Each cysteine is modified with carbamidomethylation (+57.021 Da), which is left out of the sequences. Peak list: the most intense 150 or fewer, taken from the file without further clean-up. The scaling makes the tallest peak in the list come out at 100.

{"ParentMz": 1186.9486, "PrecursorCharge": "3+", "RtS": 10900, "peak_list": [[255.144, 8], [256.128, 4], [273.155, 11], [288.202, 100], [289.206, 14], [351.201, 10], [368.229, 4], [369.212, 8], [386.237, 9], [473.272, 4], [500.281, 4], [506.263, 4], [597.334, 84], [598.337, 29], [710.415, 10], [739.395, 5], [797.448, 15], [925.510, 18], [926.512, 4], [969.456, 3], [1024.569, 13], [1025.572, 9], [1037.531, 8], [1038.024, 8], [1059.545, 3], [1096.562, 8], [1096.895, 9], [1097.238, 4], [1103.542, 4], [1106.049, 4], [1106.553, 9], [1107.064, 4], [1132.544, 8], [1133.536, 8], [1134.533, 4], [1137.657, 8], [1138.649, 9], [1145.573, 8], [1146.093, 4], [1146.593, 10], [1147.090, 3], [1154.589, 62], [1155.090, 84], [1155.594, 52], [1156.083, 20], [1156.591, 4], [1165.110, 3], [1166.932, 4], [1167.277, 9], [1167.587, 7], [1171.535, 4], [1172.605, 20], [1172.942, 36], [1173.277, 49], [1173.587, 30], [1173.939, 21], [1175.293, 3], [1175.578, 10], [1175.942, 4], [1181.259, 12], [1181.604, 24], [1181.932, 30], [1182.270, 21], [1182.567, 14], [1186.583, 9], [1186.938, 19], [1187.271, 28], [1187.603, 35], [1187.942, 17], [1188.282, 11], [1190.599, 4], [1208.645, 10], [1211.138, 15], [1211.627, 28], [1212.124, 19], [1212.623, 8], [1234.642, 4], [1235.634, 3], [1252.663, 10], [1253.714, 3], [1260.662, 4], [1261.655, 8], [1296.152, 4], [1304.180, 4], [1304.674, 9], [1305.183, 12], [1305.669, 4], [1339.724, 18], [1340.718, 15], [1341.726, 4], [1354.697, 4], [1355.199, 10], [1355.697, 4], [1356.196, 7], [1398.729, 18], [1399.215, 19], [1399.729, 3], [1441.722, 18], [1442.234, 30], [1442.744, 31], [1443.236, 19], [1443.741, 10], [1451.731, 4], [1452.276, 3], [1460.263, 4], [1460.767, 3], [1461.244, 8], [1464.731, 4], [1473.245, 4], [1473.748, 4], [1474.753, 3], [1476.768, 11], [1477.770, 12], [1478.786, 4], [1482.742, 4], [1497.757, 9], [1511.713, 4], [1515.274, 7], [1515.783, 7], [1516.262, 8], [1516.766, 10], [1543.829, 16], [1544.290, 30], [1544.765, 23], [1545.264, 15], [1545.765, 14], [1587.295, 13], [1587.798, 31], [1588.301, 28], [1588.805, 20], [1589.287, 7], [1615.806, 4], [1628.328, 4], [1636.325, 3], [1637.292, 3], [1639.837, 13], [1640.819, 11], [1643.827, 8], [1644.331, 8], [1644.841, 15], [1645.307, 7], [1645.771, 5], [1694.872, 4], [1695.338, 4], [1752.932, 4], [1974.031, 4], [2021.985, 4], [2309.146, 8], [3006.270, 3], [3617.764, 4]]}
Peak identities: y2 (288.202); y4 (500.281); y5 (597.334); y6 (710.415); y7 (797.448); y8 (925.510); y9 (1024.569); y10 (1137.657); y12 (1339.724); y13 (1476.768); y14 (1639.837); y15 (1752.932); y18^2 (1037.531); y19^2 (1106.049); y20^2 (1154.589); y21^2 (1211.138); y22^2 (1260.662); y23^2 (1304.180); y24^2 (1354.697); y26^2 (1441.722); y27^2 (1515.274); y29^2 (1587.295); b2 (273.155); b3 (386.237); b4 (473.272); b16 (1643.827); b30^2 (1636.325); y20-17^2 (1146.093); b2-18 (255.144); b2-17 (256.128); b3-18 (368.229); b3-17 (369.212); b12-17 (1234.642); b21-17^2 (1145.573); b27-17^2 (1473.245); precursor-17^3 (1181.259); precursor^3 (1186.938); y2 iso1 (289.206); y5 iso1 (598.337); y8 iso1 (926.512); y9 iso1 (1025.572); y18^2 iso1 (1038.024); y19^2 iso1 (1106.553); y19^2 iso2 (1107.064); y20-17^2 iso1 (1146.593); y20-17^2 iso2 (1147.090); y20^2 iso1 (1155.090); y20^2 iso2 (1155.594); precursor^3 iso1 (1187.271); precursor^3 iso2 (1187.603); precursor^3 iso3 (1187.942); y23^2 iso1 (1304.674); y23^2 iso2 (1305.183); y12 iso1 (1340.718); y12 iso2 (1341.726); y24^2 iso1 (1355.199); y24^2 iso2 (1355.697); y24^2 iso3 (1356.196); y26^2 iso1 (1442.234); y26^2 iso2 (1442.744); y26^2 iso3 (1443.236); b27-17^2 iso1 (1473.748); y13 iso1 (1477.770); y13 iso2 (1478.786); y27^2 iso1 (1515.783); y29^2 iso1 (1587.798); y29^2 iso2 (1588.301); y29^2 iso3 (1588.805); b16 iso1 (1644.841)
Candidate: (carb)-KTLSGFSSTSVLPHTGYIYHSDIVQSLPPDLR 0.98
Modified residues: carbamylation on the N-terminus; Monoisotopic mass: 3557.8154 Da; Bonds covered: 25 of 31; Protein: U4/U6 small nuclear ribonucleoprotein Prp31 (PRPF31, Q8WWY3); Protein positions: 257-288; Organism: Homo sapiens; Precursor neutral mass: 3557.824 Da; Order taken from the database: K1-T2, T15-G16, S21-D22, P29-D30, L31-R32

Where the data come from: The biological material was derived from Homo sapiens. The sample: strain: LoVo. The proteins were cleaved with trypsin. The peptide ions were fragmented by HCD.